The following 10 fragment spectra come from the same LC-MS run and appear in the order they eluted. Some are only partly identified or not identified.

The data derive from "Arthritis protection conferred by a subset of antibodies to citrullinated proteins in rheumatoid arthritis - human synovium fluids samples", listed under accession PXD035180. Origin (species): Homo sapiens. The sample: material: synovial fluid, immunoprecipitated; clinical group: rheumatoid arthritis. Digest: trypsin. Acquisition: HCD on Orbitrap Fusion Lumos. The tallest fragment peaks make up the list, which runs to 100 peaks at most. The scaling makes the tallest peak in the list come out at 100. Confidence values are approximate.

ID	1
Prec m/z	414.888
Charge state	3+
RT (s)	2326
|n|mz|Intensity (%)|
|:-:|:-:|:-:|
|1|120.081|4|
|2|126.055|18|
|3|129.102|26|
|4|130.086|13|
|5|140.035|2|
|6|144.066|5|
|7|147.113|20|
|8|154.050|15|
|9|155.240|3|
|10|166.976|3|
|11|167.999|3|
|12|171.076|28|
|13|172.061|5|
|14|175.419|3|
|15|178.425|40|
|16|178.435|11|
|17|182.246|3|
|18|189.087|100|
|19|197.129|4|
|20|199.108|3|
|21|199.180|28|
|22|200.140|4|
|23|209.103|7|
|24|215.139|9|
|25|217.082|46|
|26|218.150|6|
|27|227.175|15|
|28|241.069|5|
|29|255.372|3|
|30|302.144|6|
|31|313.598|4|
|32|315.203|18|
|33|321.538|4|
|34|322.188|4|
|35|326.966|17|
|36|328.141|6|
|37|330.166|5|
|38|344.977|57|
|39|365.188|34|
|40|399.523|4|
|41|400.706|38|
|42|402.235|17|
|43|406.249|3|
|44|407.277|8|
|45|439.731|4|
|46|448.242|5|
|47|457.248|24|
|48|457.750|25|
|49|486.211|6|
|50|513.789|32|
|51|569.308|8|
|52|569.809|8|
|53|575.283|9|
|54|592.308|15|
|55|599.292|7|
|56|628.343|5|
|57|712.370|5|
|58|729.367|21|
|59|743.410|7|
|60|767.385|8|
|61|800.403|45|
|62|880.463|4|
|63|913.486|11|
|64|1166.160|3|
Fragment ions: 147.113 -> y1+, 218.150 -> y2+, 315.203 -> y3+, 402.235 -> y4+, 592.308 -> y5+, 729.367 -> y6+, 365.188 -> y6++, 800.403 -> y7+, 400.706 -> y7++, 913.486 -> y8+, 457.248 -> y8++, 513.789 -> y9++, 217.082 -> b2+, 330.166 -> b3+, 129.102 -> y1-H2O+, 130.086 -> y1-NH3+, 200.140 -> y2-H2O+, 575.283 -> y5-NH3+, 448.242 -> y8-H2O++, 569.308 -> y10-H2O++, 189.087 -> a2+, 199.180 -> internal IL-CO, 209.103 -> internal AH, 227.175 -> internal IL, 322.188 -> internal LAH, 328.141 -> internal HW(+3.99), 486.211 -> internal AHW(+3.99)S, 457.750 -> y8++ isotope, 569.809 -> y10-H2O++ isotope
Possible identities:
- SEILAHW(+3.99)SPAK (90%)

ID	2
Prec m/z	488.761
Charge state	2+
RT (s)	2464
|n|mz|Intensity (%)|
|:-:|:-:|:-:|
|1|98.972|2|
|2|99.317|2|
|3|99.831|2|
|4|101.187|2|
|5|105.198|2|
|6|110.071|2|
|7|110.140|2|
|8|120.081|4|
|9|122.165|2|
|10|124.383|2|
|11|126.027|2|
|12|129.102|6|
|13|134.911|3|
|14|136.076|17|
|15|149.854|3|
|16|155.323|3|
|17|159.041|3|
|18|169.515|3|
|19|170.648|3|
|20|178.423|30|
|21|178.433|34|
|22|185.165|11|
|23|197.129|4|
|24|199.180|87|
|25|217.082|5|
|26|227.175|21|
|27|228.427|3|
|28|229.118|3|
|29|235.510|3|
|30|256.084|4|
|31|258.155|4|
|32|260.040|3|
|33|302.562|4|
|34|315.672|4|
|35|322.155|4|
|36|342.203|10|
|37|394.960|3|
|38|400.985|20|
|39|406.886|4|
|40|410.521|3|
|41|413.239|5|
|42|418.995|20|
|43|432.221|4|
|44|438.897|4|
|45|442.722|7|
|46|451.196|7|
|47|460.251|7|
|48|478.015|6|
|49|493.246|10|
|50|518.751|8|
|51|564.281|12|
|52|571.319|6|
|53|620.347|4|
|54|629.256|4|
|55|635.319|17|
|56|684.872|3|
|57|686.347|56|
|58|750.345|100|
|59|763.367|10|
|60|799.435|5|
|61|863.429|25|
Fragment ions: 322.155 -> y2+, 451.196 -> y3+, 564.281 -> y4+, 635.319 -> y5+, 750.345 -> y6+, 863.429 -> y7+, 432.221 -> y7++, 227.175 -> b2+, 342.203 -> b3+, 413.239 -> b4+, 258.155 -> y2-CH4SO+, 571.319 -> y5-CH4SO+, 686.347 -> y6-CH4SO+, 799.435 -> y7-CH4SO+, 199.180 -> a2+, 229.118 -> internal ID
Possible identities:
- IIDALEM(+15.99)R (99%)

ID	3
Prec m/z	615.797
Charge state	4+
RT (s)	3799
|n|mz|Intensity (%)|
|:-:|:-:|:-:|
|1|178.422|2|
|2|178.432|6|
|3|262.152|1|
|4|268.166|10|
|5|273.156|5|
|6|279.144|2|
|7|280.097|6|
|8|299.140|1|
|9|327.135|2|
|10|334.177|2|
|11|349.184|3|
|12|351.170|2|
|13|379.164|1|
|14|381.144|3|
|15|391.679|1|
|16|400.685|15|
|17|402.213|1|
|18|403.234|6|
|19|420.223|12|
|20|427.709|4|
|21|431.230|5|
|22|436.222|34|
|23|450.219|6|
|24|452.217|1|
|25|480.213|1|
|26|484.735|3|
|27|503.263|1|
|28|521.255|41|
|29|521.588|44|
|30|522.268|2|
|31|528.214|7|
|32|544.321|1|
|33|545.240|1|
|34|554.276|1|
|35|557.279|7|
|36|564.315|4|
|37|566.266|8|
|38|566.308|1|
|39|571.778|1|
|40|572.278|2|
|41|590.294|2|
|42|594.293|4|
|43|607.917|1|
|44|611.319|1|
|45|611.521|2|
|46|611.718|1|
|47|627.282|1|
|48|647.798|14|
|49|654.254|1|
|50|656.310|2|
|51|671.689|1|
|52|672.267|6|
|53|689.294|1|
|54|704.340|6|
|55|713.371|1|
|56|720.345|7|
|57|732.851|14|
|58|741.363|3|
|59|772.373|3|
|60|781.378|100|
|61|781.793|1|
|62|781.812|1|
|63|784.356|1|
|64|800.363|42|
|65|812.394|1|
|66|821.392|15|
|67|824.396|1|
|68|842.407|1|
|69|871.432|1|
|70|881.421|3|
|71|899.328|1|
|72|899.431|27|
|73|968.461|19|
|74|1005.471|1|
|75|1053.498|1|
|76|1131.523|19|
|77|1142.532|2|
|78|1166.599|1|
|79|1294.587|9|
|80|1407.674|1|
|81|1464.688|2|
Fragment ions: 262.152 -> y2+, 349.184 -> y3+, 557.279 -> y5+, 279.144 -> y5++, 720.345 -> y6+, 821.392 -> y7+, 968.461 -> y8+, 484.735 -> y8++, 1131.523 -> y9+, 566.266 -> y9++, 1294.587 -> y10+, 647.798 -> y10++, 1407.674 -> y11+, 704.340 -> y11++, 1464.688 -> y12+, 732.851 -> y12++, 781.378 -> y13++, 521.255 -> y13+++, 554.276 -> y14+++, 273.156 -> b3+, 420.223 -> b4+, 672.267 -> b6+, 800.363 -> b7+, 400.685 -> b7++, 899.431 -> b8+, 450.219 -> b8++, 1053.498 -> b10+, 1166.599 -> b11+, 772.373 -> y13-H2O++, 402.213 -> b4-H2O+, 503.263 -> b5-H2O+, 654.254 -> b6-H2O+, 391.679 -> b7-H2O++, 881.421 -> b8-H2O+, 871.432 -> a8+, 268.166 -> internal PGL, 280.097 -> internal C(+47.98)K, 299.140 -> internal YY-CO, 327.135 -> internal YY, 334.177 -> internal GLY, 379.164 -> internal C(+47.98)KV, 381.144 -> internal TC(+47.98)K, 431.230 -> internal PGLY, 480.213 -> internal TC(+47.98)KV, 528.214 -> internal KFTC(+47.98), 594.293 -> internal PGLYY, 741.363 -> internal PGLYYF, 521.588 -> y13+++ isotope
Possible identities:
- SGKFTC(+47.98)KVPGLYYFTYHASSR (90%)

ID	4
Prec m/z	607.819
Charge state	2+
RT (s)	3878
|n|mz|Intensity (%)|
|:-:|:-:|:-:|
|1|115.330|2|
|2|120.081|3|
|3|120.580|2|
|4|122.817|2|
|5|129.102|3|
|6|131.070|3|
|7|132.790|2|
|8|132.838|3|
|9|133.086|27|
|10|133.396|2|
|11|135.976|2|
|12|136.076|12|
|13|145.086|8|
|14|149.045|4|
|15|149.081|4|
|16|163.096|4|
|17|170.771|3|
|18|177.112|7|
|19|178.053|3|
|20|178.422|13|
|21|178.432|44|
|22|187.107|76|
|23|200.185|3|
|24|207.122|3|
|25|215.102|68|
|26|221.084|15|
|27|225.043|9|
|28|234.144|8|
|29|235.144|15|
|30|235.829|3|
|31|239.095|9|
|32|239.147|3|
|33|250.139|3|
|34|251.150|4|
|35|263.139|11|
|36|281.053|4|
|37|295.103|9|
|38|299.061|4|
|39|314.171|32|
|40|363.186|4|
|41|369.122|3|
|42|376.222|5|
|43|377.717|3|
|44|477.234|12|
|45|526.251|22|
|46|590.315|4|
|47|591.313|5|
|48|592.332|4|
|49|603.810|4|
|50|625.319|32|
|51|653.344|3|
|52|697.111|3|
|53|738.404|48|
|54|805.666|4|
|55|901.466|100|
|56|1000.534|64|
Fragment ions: 234.144 -> y2+, 363.186 -> y3+, 526.251 -> y4+, 625.319 -> y5+, 738.404 -> y6+, 901.466 -> y7+, 1000.534 -> y8+, 215.102 -> b2+, 314.171 -> b3+, 477.234 -> b4+, 590.315 -> b5+, 129.102 -> y1-H2O+, 187.107 -> a2+, 235.144 -> internal VY-CO, 263.139 -> internal VY, 376.222 -> internal VYL, 136.076 -> imm(Y)
Possible identities:
- DVVYLVYESK (99%)

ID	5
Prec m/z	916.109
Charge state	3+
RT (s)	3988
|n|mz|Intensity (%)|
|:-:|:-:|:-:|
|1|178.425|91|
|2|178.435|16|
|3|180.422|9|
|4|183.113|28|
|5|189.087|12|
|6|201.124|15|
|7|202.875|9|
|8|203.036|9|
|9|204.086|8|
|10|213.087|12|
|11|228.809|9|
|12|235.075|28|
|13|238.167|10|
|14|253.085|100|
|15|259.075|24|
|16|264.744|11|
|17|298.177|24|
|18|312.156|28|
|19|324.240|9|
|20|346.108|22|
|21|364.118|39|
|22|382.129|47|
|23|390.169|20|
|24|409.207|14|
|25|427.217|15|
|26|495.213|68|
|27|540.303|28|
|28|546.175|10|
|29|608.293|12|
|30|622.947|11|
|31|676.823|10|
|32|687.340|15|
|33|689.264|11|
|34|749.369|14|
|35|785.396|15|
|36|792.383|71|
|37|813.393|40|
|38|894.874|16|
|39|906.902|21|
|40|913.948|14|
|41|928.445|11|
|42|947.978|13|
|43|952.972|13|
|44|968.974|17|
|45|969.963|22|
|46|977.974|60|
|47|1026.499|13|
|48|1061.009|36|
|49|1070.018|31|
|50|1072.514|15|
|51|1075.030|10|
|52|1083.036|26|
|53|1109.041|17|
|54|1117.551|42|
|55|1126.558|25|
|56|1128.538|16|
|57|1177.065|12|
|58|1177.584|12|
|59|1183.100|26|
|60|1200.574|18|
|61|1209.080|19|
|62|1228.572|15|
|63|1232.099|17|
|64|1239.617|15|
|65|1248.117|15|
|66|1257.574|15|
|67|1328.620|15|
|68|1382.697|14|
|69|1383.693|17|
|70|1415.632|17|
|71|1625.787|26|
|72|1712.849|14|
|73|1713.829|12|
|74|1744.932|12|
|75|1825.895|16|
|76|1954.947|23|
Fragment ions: 253.085 -> y2+, 382.129 -> y3+, 495.213 -> y4+, 608.293 -> y5+, 792.383 -> y7+, 1209.080 -> y22++, 201.124 -> b2+, 427.217 -> b4+, 540.303 -> b5+, 1228.572 -> b12+, 1825.895 -> b17+, 1954.947 -> b18+, 977.974 -> b18++, 1026.499 -> b19++, 1070.018 -> b20++, 1126.558 -> b21++, 1183.100 -> b22++, 189.087 -> y2-CH4SO+, 235.075 -> y2-H2O+, 364.118 -> y3-H2O+, 1200.574 -> y22-NH3++, 183.113 -> b2-H2O+, 312.156 -> b3-H2O+, 409.207 -> b4-H2O+, 968.974 -> b18-H2O++, 1061.009 -> b20-H2O++, 1117.551 -> b21-H2O++, 298.177 -> internal PIS, 390.169 -> internal LEM(+15.99), 687.340 -> internal PSILEM(+15.99)
Possible identities:
- VTEPISAESGEQVERVNEPSILEM(+15.99)S (99%)

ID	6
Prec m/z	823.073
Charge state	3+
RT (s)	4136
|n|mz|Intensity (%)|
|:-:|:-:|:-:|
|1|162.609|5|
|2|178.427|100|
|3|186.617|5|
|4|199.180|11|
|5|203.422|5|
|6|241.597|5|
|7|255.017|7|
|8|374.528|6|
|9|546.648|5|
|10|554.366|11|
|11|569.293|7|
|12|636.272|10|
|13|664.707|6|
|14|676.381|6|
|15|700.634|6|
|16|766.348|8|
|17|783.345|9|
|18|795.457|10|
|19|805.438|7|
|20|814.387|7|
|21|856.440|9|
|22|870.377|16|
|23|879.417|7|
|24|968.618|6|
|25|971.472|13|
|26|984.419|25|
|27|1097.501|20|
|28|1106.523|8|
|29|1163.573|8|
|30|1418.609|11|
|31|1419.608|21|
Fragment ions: 636.272 -> y4+, 783.345 -> y5+, 870.377 -> y6+, 984.419 -> y7+, 1097.501 -> y8+, 1106.523 -> y18++, 554.366 -> b6+
Possible identities:
- AALGKLPQQANDYLNSFNW(+31.99)ER (35%)

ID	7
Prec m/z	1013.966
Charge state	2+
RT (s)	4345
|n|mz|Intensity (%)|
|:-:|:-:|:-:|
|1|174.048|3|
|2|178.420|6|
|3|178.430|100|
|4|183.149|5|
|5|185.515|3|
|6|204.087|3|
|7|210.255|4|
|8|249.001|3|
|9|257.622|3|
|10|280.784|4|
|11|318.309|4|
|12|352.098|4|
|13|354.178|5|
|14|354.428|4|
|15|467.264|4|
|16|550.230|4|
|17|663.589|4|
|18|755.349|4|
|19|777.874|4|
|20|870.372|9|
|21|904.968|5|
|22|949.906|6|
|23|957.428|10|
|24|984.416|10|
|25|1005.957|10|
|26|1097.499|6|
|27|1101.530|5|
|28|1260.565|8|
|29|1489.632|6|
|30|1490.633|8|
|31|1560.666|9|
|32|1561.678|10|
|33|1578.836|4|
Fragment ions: 870.372 -> y6+, 984.416 -> y7+, 1097.499 -> y8+, 1260.565 -> y9+, 1489.632 -> y11+, 1560.666 -> y12+, 957.428 -> y15++, 467.264 -> b4+, 183.149 -> a2+, 354.178 -> internal PQQ, 1490.633 -> y11+ isotope, 1561.678 -> y12+ isotope
Possible identities:
- LPQQANDYLNSFNW(+31.99)ER (35%)

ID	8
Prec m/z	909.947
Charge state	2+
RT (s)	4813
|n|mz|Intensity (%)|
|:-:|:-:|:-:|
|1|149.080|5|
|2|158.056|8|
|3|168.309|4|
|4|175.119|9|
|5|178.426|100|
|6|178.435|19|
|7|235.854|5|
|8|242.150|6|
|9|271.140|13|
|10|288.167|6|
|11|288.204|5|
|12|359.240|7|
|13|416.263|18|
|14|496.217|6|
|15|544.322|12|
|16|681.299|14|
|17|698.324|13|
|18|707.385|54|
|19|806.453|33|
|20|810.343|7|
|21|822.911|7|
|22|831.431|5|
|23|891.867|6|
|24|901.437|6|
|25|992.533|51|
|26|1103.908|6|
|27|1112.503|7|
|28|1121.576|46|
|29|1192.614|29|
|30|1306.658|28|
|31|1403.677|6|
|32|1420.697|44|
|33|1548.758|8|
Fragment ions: 175.119 -> y1+, 288.204 -> y2+, 359.240 -> y3+, 416.263 -> y4+, 544.322 -> y5+, 707.385 -> y6+, 806.453 -> y7+, 992.533 -> y8+, 1121.576 -> y9+, 1192.614 -> y10+, 1306.658 -> y11+, 1420.697 -> y12+, 1548.758 -> y13+, 831.431 -> y14++, 158.056 -> b1+, 271.140 -> b2+, 698.324 -> b6+, 1403.677 -> y12-NH3+, 822.911 -> y14-NH3++, 496.217 -> b4-NH3+, 681.299 -> b6-NH3+, 810.343 -> b7-NH3+, 901.437 -> precursor-NH3++, 242.150 -> internal LQ
Possible identities:
- (+43.01)-NLQNNAEWVYQGAIR (75%)

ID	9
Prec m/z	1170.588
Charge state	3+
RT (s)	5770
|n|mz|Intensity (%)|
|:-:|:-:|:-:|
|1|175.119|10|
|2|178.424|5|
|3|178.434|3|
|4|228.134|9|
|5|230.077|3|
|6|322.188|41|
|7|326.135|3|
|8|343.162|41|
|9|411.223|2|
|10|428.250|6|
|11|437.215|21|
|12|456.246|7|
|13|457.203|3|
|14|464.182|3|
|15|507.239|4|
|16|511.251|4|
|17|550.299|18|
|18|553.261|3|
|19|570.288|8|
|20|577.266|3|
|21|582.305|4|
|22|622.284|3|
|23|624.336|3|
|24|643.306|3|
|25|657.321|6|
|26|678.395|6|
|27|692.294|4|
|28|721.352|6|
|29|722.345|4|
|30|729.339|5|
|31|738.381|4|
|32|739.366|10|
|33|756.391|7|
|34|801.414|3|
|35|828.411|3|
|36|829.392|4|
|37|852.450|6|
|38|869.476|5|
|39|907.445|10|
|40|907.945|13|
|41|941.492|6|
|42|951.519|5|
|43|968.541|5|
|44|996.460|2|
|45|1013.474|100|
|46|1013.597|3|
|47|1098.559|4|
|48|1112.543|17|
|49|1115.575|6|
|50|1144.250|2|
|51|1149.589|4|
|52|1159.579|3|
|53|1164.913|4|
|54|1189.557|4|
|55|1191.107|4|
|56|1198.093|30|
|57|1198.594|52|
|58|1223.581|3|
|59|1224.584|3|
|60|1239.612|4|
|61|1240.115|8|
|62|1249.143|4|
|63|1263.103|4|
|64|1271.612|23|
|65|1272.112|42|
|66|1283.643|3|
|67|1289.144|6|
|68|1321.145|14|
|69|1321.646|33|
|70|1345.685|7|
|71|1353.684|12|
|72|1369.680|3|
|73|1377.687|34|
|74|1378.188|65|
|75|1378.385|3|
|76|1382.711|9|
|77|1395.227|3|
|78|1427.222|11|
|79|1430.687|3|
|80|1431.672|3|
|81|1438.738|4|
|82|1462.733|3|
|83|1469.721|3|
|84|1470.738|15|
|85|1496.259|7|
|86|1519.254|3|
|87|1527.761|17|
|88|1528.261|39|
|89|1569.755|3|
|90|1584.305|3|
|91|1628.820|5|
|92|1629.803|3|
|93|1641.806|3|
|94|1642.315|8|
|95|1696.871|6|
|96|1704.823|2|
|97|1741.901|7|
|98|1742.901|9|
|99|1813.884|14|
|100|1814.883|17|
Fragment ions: 175.119 -> y1+, 322.188 -> y2+, 437.215 -> y3+, 550.299 -> y4+, 678.395 -> y5+, 829.392 -> y6+, 1013.474 -> y8+, 507.239 -> y8++, 1112.543 -> y9+, 1353.684 -> y11+, 1569.755 -> y13+, 1813.884 -> y15+, 907.445 -> y15++, 1198.093 -> y20++, 1271.612 -> y21++, 1321.145 -> y22++, 1377.687 -> y23++, 1427.222 -> y24++, 1470.738 -> y25++, 1527.761 -> y26++, 1584.305 -> y27++, 1641.806 -> y28++, 228.134 -> b2+, 343.162 -> b3+, 456.246 -> b4+, 570.288 -> b5+, 657.321 -> b6+, 756.391 -> b7+, 869.476 -> b8+, 968.541 -> b9+, 1115.575 -> b10+, 1696.871 -> b15+, 1249.143 -> b22++, 1223.581 -> y10-NH3+, 1239.612 -> y21-CH4SO++, 1263.103 -> y21-NH3++, 1289.144 -> y22-CH4SO++, 1345.685 -> y23-CH4SO++, 1395.227 -> y24-CH4SO++, 1438.738 -> y25-CH4SO++, 1519.254 -> y26-NH3++, 326.135 -> b3-NH3+, 553.261 -> b5-NH3+, 738.381 -> b7-H2O+, 739.366 -> b7-NH3+, 852.450 -> b8-NH3+, 951.519 -> b9-NH3+, 1098.559 -> b10-NH3+, 1191.107 -> b21-NH3++, 1528.261 -> b27-H2O++, 428.250 -> a4+, 1164.913 -> precursor-NH3+++, 230.077 -> internal ND, 457.203 -> internal NDLN, 464.182 -> internal PSC(+47.98)K, 577.266 -> internal PSC(+47.98)KL, 582.305 -> internal PTFHV, 692.294 -> internal PSC(+47.98)KLD, 907.945 -> y15++ isotope, 1198.594 -> y20++ isotope, 1224.584 -> y10-NH3+ isotope, 1240.115 -> y21-CH4SO++ isotope, 1272.112 -> y21++ isotope, 1321.646 -> y22++ isotope, 1378.188 -> y23++ isotope, 1642.315 -> y28++ isotope, 1814.883 -> y15+ isotope
Possible identities:
- LNDLNSVLVM(+15.99)PTFHVPFTDLQVPSC(+47.98)KLDFR (90%)

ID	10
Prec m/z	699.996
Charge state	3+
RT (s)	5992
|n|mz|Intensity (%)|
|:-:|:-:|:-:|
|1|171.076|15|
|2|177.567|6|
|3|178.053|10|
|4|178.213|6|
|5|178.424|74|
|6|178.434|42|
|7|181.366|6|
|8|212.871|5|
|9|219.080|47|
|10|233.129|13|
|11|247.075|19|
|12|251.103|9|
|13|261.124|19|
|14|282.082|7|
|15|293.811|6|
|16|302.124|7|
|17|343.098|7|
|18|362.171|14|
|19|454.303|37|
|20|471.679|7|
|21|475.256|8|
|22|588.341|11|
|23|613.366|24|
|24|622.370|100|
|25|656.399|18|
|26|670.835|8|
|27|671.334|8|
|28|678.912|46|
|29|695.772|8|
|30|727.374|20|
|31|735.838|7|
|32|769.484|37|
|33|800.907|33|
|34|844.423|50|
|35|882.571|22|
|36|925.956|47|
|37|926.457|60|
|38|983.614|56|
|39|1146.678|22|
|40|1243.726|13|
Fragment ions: 670.835 -> y12++, 727.374 -> y13++, 800.907 -> y14++, 844.423 -> y15++, 925.956 -> y16++, 247.075 -> b2+, 219.080 -> a2+, 671.334 -> y12++ isotope, 926.457 -> y16++ isotope
Possible identities:
- DMYSFLEDMGLKAFTNSK at M+1 (90%)